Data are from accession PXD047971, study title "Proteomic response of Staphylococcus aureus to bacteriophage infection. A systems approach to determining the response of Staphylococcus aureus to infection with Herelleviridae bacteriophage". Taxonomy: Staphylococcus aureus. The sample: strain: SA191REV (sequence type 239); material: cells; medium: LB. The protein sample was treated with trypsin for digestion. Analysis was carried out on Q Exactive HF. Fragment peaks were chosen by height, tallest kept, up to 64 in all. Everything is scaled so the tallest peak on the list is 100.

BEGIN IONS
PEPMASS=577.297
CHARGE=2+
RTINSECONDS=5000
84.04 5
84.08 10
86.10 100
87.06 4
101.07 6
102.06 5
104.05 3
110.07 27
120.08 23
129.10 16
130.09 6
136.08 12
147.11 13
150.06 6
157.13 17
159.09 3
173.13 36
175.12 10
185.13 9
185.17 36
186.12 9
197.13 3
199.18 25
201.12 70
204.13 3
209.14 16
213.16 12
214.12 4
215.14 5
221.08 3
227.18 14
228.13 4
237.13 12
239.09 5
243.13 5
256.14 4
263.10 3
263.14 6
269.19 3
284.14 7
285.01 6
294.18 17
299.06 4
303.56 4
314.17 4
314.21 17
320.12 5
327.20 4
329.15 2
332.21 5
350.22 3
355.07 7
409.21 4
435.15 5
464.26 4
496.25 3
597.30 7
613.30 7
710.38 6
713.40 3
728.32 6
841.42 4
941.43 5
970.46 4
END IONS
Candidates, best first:
1) VINVDGFDFK (99%)
Mods: none; Formula: C54H80N12O16; Matched intensity: 40%; Backbone bonds with an ion: 7 of 9; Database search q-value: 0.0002
Fragment ions:
84.08  immonium K-NH3
86.10  immonium L/I
87.06  immonium N
120.08  immonium F
129.10  y1-H2O
130.09  y1-NH3
147.11  y1
185.17  a2
213.16  b2
294.18  y2
320.12  int DGF
327.20  b3
329.15  int NVD
409.21  y3
435.15  int DGFD
613.30  y5
728.32  y6
941.43  y8